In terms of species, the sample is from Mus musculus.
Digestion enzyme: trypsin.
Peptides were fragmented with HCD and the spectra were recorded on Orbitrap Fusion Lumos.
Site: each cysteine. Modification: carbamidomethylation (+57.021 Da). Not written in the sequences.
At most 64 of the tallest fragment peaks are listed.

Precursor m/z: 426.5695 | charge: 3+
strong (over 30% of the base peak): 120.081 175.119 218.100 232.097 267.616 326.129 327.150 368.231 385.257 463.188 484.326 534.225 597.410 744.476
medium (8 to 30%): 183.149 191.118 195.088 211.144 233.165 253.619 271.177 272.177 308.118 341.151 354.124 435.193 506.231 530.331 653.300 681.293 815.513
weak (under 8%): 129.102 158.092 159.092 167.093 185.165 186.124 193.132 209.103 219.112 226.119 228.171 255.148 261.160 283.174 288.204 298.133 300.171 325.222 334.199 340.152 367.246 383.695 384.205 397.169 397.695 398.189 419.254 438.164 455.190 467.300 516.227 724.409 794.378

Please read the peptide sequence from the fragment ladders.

Precursor record: m/z 426.5695 | charge 3+ | neutral mass 1276.687 Da.

y ladder as read from the C-terminus, with water plus a proton (19.018) as the base:
y1 175.119: +156.101 = R
y2 288.204: +113.085 = L/I
y3 385.257: +97.053 = P
y4 484.326: +99.069 = V
y5 597.410: +113.084 = L/I
y6 744.476: +147.066 = F
y7 815.513: +71.037 = A
Step from the last y ion to MH+: 462.18 = a stretch that the mass alone does not identify

In the b series, reading runs from the N-terminus and begins at a proton (1.007):
b2 195.088: +194.081 = a gap, perhaps G + H
b3 326.129: +131.041 = M
b4 463.188: +137.059 = H
b5 534.225: +71.037 = A
b6 681.293: +147.068 = F
b7 794.378: +113.085 = L/I

Putting the steps together: [194.081]MHAFLVPLR. This is not a full sequence. L stands for leucine or isoleucine, which have the same mass.

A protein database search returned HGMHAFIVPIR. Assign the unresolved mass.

- HG: calculated 194.080, observed 194.081
Its calculated mass is 1276.686 Da, and the precursor gives 1276.687.

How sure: 99%
Peak annotations: y1 at 175.12, y2 at 288.20, y3 at 385.26, y3++ at 193.13, y4 at 484.33, y5 at 597.41, y6 at 744.48, y7 at 815.51, b2 at 195.09, b3 at 326.13, b4 at 463.19, b4++ at 232.10, b5 at 534.23, b5++ at 267.62, b6 at 681.29, b6++ at 341.15, b7 at 794.38, b7++ at 397.70, y1-NH3 at 158.09, y2-NH3 at 271.18, y3-H2O at 367.25, y3-NH3 at 368.23, y4-NH3 at 467.30, b3-H2O at 308.12, a2 at 167.09, a3 at 298.13, a4 at 435.19, a5 at 506.23, a6 at 653.30, int PI-CO at 183.15, int AF-CO at 191.12, int HA at 209.10, int PI at 211.14, int AF at 219.11, int FI-CO at 233.17, int FI at 261.16, int GMHA at 397.17, Imm-F at 120.08